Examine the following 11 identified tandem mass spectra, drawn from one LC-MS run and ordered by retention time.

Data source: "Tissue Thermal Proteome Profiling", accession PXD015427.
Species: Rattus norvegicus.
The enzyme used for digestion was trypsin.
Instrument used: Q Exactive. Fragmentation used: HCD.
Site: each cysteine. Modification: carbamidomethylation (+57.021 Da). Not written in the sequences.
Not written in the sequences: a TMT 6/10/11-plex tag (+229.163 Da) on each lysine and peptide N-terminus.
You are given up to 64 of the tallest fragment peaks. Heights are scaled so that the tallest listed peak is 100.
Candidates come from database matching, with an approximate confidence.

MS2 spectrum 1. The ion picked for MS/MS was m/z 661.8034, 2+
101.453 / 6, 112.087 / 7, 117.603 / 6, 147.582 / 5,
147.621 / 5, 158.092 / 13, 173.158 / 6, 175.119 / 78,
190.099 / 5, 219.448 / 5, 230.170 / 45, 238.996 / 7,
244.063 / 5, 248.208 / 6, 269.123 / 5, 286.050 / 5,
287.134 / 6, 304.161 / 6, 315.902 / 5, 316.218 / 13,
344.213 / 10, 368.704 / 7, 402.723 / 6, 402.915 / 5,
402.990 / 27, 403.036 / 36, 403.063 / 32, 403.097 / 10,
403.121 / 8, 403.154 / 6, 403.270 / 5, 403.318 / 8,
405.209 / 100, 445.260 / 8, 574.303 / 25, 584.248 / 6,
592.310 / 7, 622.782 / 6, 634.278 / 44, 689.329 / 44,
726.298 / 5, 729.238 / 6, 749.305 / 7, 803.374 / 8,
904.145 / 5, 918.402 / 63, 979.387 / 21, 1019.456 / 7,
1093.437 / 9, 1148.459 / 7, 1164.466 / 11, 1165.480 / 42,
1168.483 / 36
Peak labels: imm(R-NH3) at 112.087 | y1-NH3 at 158.092 | y1 at 175.119 | cleaved tag at 230.170 | y2-NH3 at 287.134 | y2 at 304.161 | a1 at 316.218 | b1 at 344.213 | y3 at 405.209 | b2 at 445.260 | b3 at 574.303 | y5 at 634.278 | b4 at 689.329 | y6 at 749.305 | b5 at 803.374 | b6 at 918.402 | y8 at 979.387 | b7 at 1019.456
Assignment: NTEDNDTER (secure)

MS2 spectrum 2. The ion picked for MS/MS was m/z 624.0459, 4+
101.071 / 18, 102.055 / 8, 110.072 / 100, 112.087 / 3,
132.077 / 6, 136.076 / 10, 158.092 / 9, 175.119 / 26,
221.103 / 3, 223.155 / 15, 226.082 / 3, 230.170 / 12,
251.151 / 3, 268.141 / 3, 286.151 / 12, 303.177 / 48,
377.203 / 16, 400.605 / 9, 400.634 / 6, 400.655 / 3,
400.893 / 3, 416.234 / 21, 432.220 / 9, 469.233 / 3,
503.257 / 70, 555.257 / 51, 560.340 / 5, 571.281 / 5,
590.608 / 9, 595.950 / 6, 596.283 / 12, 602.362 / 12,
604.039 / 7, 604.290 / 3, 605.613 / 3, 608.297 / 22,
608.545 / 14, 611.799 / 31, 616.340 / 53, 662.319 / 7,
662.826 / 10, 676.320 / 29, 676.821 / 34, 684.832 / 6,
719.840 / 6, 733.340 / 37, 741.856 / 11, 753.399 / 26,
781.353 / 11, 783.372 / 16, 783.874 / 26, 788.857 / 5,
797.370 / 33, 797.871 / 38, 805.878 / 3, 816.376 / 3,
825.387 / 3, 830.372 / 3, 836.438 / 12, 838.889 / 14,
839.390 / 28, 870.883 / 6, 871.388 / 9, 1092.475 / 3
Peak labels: imm(Q) at 101.071 | imm(E) at 102.055 | imm(H) at 110.072 | imm(R-NH3) at 112.087 | imm(Y) at 136.076 | y1-NH3 at 158.092 | y1 at 175.119 | HI-CO internal at 223.155 | cleaved tag at 230.170 | HI internal at 251.151 | y2-NH3 at 286.151 | y2 at 303.177 | y6++ at 377.203 | b2 at 416.234 | y3 at 432.220 | b6++ at 469.233 | b8++ at 555.257 | b9++ at 611.799 | y5 at 616.340 | b10++ at 676.320 | b10++ isotope at 676.821 | b11++ at 733.340 | y6 at 753.399 | b5 at 781.353 | b12-NH3++ at 788.857 | b12++ at 797.370 | b12++ isotope at 797.871 | y7-CH4SO at 836.438 | b13++ at 870.883 | b13++ isotope at 871.388 | b8-NH3 at 1092.475
Assignment: ADSYDRGDLENQM[Oxidation]HIAEQR (secure)

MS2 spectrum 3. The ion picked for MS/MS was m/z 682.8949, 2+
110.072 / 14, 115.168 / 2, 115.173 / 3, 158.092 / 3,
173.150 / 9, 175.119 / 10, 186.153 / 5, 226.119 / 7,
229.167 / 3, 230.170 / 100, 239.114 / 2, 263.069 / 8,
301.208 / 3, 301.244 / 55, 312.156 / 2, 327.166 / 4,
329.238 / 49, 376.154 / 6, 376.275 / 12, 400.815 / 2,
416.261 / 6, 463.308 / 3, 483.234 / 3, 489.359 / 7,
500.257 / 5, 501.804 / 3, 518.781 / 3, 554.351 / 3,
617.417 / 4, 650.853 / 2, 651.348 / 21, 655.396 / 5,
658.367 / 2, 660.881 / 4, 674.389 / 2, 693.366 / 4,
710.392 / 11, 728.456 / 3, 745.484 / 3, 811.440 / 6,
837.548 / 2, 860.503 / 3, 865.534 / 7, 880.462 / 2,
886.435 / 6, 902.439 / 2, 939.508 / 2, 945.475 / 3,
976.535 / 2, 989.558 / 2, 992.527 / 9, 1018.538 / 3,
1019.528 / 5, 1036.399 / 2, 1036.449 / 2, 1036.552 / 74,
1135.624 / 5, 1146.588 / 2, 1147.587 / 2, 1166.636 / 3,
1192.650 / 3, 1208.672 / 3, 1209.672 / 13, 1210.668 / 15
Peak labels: imm(H) at 110.072 | y1-NH3 at 158.092 | y1 at 175.119 | PQ internal at 226.119 | cleaved tag at 230.170 | HT internal at 239.114 | a1 at 301.244 | PQT internal at 327.166 | b1 at 329.238 | y4-NH3 at 483.234 | y4 at 500.257 | b7++ at 501.804 | y9++ at 518.781 | b3 at 554.351 | b4 at 655.396 | parent-NH3++ at 674.389 | y6-NH3 at 693.366 | y6 at 710.392 | y7 at 811.440 | b6 at 865.534 | y8 at 939.508 | y9-H2O at 1018.538 | y9-NH3 at 1019.528 | y9 at 1036.552
Assignment: VPQTPLHTSR (secure)

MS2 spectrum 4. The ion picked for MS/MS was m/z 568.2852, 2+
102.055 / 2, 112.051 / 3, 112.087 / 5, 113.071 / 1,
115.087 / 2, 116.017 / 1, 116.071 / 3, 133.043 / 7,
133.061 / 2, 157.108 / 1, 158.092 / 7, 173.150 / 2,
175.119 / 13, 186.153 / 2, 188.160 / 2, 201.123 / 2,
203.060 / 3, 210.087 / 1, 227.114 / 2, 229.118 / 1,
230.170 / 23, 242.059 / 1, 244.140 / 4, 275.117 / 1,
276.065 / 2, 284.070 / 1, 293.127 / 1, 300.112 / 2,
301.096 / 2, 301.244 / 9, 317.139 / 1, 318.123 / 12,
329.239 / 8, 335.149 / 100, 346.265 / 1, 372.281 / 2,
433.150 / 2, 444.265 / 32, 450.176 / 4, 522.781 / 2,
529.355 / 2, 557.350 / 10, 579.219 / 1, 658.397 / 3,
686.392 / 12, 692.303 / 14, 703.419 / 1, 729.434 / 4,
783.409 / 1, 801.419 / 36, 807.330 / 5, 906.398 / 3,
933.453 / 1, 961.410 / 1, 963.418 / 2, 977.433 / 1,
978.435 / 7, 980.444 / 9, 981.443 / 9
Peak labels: imm(E) at 102.055 | imm(R-NH3) at 112.087 | imm(C(cam)) at 133.043 | y1-H2O at 157.108 | y1-NH3 at 158.092 | y1 at 175.119 | DI-CO internal at 201.123 | DI internal at 229.118 | cleaved tag at 230.170 | DC internal at 276.065 | a1 at 301.244 | y2-H2O at 317.139 | y2-NH3 at 318.123 | b1 at 329.239 | y2 at 335.149 | y3-NH3 at 433.150 | b2 at 444.265 | y3 at 450.176 | a3 at 529.355 | b3 at 557.350 | y4 at 579.219 | a4 at 658.397 | b4 at 686.392 | y5 at 692.303 | b5-H2O at 783.409 | b5 at 801.419 | y6 at 807.330
Assignment: VDIEDCR (secure)

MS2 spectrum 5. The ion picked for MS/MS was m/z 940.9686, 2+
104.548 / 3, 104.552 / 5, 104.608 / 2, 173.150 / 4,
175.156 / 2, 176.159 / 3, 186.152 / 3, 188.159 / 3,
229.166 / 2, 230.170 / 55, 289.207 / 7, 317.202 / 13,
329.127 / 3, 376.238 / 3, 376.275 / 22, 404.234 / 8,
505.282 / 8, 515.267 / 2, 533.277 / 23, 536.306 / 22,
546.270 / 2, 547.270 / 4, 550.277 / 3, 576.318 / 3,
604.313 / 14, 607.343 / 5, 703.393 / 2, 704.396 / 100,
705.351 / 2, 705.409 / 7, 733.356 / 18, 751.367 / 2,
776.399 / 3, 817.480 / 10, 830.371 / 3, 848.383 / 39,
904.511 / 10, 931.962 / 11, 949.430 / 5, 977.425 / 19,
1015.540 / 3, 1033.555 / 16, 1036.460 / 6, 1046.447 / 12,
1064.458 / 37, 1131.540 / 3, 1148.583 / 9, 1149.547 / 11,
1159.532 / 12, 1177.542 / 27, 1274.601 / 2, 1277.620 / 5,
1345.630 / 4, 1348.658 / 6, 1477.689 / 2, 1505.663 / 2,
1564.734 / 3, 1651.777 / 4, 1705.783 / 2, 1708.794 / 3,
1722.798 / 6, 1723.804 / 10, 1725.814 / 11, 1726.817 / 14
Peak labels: cleaved tag at 230.170 | a1 at 289.207 | b1 at 317.202 | PAC internal at 329.127 | a2 at 376.238 | y1 at 376.275 | b2 at 404.234 | a3 at 505.282 | b3-H2O at 515.267 | b3 at 533.277 | y2 at 536.306 | a4 at 576.318 | b4 at 604.313 | y3 at 607.343 | y4 at 704.396 | b5 at 733.356 | y5 at 817.480 | b6-H2O at 830.371 | b6 at 848.383 | y6 at 904.511 | parent-H2O++ at 931.962 | a7 at 949.430 | b7 at 977.425 | y7-H2O at 1015.540 | y7 at 1033.555 | a8 at 1036.460 | b8-H2O at 1046.447 | b8 at 1064.458 | y8 at 1148.583 | a9 at 1149.547 | b9-H2O at 1159.532 | b9 at 1177.542 | b10 at 1274.601 | y9 at 1277.620 | b11 at 1345.630 | y10 at 1348.658 | b12 at 1505.663 | y12 at 1564.734
Assignment: SSEAEDESLPACK (secure)

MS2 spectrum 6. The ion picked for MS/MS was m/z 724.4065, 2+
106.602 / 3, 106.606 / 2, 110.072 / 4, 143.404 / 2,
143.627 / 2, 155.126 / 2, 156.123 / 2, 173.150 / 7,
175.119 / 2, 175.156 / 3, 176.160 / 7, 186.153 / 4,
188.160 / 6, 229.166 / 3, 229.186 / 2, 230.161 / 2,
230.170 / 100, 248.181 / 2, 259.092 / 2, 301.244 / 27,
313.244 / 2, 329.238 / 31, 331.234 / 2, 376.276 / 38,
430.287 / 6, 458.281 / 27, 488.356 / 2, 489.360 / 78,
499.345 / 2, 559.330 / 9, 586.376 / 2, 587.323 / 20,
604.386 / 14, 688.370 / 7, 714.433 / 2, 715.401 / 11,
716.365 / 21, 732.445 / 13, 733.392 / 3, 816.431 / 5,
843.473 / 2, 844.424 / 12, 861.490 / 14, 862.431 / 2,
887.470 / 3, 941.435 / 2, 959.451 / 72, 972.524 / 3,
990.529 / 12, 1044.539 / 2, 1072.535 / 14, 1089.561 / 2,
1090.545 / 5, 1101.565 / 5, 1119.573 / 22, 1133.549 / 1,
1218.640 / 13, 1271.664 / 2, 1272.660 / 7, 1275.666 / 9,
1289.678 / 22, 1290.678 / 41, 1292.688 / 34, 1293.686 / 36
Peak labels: cleaved tag at 230.170 | EE internal at 259.092 | a1 at 301.244 | b1 at 329.238 | y1 at 376.276 | a2 at 430.287 | b2 at 458.281 | y2 at 489.360 | a3 at 559.330 | y3-H2O at 586.376 | b3 at 587.323 | y3 at 604.386 | a4 at 688.370 | y4-H2O at 714.433 | parent-H2O++ at 715.401 | b4 at 716.365 | y4 at 732.445 | a5 at 816.431 | y5-H2O at 843.473 | b5 at 844.424 | y5 at 861.490 | b6-H2O at 941.435 | b6 at 959.451 | y6-H2O at 972.524 | y6 at 990.529 | a7 at 1044.539 | b7 at 1072.535 | y7-H2O at 1101.565 | y7 at 1119.573
Assignment: VEEEQDLK (secure)

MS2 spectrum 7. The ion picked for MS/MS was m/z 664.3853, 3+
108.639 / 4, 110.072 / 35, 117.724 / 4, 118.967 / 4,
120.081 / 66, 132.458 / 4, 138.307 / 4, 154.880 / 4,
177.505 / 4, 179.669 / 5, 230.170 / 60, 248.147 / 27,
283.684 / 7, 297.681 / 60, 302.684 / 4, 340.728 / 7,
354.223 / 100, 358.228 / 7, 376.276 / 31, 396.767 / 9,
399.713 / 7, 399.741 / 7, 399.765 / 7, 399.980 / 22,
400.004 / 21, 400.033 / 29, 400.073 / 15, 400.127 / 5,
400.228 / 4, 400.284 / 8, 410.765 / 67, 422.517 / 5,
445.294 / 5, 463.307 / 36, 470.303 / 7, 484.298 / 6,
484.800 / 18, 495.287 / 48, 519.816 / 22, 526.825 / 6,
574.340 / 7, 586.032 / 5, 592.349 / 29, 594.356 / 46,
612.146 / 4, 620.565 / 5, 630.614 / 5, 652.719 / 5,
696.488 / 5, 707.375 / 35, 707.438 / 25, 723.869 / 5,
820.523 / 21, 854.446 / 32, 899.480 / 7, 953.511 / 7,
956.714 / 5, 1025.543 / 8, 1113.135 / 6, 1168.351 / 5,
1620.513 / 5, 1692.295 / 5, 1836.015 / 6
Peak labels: imm(H) at 110.072 | imm(F) at 120.081 | cleaved tag at 230.170 | b2++ at 248.147 | b3++ at 297.681 | b4++ at 354.223 | b1 at 358.228 | y1 at 376.276 | b5++ at 410.765 | y2-H2O at 445.294 | y2 at 463.307 | b6++ at 484.298 | b2 at 495.287 | b7++ at 519.816 | y3-H2O at 574.340 | y3 at 592.349 | b3 at 594.356 | y4 at 707.375 | b4 at 707.438 | b5 at 820.523 | y5 at 854.446 | y6 at 953.511
Assignment: QHVLLFAVFDESK (secure)

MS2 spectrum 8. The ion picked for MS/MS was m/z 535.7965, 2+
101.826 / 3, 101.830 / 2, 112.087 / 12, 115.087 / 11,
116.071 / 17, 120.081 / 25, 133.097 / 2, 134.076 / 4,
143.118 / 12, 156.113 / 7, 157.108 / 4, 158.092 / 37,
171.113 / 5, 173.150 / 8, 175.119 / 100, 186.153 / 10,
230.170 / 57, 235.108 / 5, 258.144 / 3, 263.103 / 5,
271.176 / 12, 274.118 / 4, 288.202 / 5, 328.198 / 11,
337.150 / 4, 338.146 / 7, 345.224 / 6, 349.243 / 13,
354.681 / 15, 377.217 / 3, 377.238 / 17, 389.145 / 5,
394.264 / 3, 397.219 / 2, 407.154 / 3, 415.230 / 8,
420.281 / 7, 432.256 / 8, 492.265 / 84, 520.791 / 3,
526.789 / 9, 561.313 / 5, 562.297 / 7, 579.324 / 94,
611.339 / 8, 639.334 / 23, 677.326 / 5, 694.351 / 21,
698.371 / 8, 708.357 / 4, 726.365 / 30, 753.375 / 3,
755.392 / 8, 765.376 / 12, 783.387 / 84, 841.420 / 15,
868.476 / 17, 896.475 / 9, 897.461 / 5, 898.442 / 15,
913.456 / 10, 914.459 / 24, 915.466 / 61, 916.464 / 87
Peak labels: imm(R-NH3) at 112.087 | imm(F) at 120.081 | GL-CO internal at 143.118 | y1-H2O at 157.108 | y1-NH3 at 158.092 | GL internal at 171.113 | y1 at 175.119 | cleaved tag at 230.170 | FS internal at 235.108 | SGL internal at 258.144 | DF internal at 263.103 | y2-NH3 at 271.176 | y2 at 288.202 | y3-NH3 at 328.198 | y3 at 345.224 | a1 at 349.243 | b1 at 377.238 | DFSG internal at 407.154 | y4-NH3 at 415.230 | y4 at 432.256 | b2 at 492.265 | parent-H2O++ at 526.789 | y5-H2O at 561.313 | y5-NH3 at 562.297 | y5 at 579.324 | a3 at 611.339 | b3 at 639.334 | y6-NH3 at 677.326 | y6 at 694.351 | a4 at 698.371 | b4-H2O at 708.357 | b4 at 726.365 | a5 at 755.392 | b5-H2O at 765.376 | b5 at 783.387 | a6 at 868.476 | b6 at 896.475
Assignment: FDFSGLR (secure)

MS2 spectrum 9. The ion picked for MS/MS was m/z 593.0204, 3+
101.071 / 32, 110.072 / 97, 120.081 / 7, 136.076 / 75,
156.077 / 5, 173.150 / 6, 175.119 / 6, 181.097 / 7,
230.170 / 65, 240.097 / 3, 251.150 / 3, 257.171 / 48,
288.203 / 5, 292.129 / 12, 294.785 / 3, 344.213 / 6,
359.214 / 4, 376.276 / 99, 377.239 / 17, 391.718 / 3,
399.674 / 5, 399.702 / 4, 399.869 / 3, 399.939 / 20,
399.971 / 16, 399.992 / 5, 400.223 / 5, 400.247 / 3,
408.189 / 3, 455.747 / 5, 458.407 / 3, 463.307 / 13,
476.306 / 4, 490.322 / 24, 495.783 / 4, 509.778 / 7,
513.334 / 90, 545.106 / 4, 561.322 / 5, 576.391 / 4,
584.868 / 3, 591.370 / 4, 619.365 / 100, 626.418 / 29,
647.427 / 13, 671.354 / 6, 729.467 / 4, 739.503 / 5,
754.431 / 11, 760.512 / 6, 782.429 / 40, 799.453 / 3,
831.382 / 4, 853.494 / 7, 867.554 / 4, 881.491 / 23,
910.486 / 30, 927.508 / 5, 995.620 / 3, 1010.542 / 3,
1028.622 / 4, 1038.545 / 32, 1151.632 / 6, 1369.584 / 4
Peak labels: imm(Q) at 101.071 | imm(H) at 110.072 | imm(F) at 120.081 | imm(Y) at 136.076 | cleaved tag at 230.170 | IH internal at 251.150 | y2++ at 257.171 | YQ internal at 292.129 | y1 at 376.276 | b1 at 377.239 | b2 at 490.322 | y2 at 513.334 | a3 at 591.370 | b3 at 619.365 | y3 at 626.418 | y4 at 739.503 | a4 at 754.431 | b4 at 782.429 | y5 at 867.554 | b5 at 910.486 | y6 at 995.620 | b6 at 1038.545 | b7 at 1151.632
Assignment: FLEYQQLIHK (secure)

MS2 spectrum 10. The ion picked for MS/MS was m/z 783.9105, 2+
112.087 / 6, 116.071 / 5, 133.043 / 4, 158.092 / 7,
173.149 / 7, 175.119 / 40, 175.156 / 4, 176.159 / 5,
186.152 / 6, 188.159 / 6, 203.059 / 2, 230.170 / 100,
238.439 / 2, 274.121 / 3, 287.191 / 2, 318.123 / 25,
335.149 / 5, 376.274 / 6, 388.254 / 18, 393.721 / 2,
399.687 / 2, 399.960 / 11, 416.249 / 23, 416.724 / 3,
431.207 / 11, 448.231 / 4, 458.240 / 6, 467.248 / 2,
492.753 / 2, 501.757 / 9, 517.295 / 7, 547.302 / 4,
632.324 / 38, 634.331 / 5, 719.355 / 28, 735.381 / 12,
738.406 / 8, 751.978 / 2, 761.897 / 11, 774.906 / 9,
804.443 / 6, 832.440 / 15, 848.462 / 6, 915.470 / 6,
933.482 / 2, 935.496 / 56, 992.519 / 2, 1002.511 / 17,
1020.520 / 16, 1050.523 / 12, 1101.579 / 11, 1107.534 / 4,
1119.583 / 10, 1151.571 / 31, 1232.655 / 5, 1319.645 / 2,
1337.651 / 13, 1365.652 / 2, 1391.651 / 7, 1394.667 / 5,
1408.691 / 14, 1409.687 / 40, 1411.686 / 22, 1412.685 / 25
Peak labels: imm(R-NH3) at 112.087 | imm(C(cam)) at 133.043 | y1-NH3 at 158.092 | y1 at 175.119 | cleaved tag at 230.170 | IC internal at 274.121 | y2-NH3 at 318.123 | y2 at 335.149 | a1 at 388.254 | b1 at 416.249 | y3-NH3 at 431.207 | y3 at 448.231 | b2 at 517.295 | y4 at 547.302 | b3 at 632.324 | y5 at 634.331 | b4 at 719.355 | y6 at 735.381 | parent-H2O++ at 774.906 | a5 at 804.443 | b5 at 832.440 | y7 at 848.462 | b6-H2O at 915.470 | b6 at 933.482 | y8 at 935.496 | a7 at 992.519 | b7-H2O at 1002.511 | b7 at 1020.520 | y9 at 1050.523 | b8-H2O at 1101.579 | b8 at 1119.583 | y10 at 1151.571
Assignment: WTDSITSVICR (secure)

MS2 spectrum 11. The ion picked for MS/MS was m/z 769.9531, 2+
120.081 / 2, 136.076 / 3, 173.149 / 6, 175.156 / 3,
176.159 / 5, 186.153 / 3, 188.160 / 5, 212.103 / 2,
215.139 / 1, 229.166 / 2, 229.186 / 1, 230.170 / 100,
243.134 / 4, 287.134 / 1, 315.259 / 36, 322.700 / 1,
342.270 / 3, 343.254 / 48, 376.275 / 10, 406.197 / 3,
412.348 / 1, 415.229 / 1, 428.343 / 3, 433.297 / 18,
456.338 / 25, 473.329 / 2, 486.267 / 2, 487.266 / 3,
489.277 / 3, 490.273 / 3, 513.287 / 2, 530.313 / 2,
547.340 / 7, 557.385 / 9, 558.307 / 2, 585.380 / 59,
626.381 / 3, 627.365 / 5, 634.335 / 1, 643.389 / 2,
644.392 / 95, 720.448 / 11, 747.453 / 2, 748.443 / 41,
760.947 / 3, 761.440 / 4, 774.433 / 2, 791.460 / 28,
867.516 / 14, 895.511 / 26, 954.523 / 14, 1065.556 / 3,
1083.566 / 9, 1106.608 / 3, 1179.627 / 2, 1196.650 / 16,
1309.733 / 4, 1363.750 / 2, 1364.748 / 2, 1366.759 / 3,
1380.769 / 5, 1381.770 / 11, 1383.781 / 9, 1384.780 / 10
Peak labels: imm(F) at 120.081 | imm(Y) at 136.076 | PN internal at 212.103 | LE-CO internal at 215.139 | cleaved tag at 230.170 | LE internal at 243.134 | a1 at 315.259 | y4++ at 322.700 | b1 at 343.254 | y1 at 376.275 | LEY internal at 406.197 | a2 at 428.343 | y2 at 433.297 | b2 at 456.338 | y3-NH3 at 530.313 | y3 at 547.340 | a3 at 557.385 | b3 at 585.380 | y4-H2O at 626.381 | y4-NH3 at 627.365 | y4 at 644.392 | a4 at 720.448 | b4 at 748.443 | parent-H2O++ at 760.947 | parent-NH3++ at 761.440 | y5-NH3 at 774.433 | y5 at 791.460 | a5 at 867.516 | b5 at 895.511 | y6 at 954.523 | y7-H2O at 1065.556 | y7 at 1083.566 | b7 at 1106.608 | y8-NH3 at 1179.627 | y8 at 1196.650
Assignment: ILEYFPNGK (secure)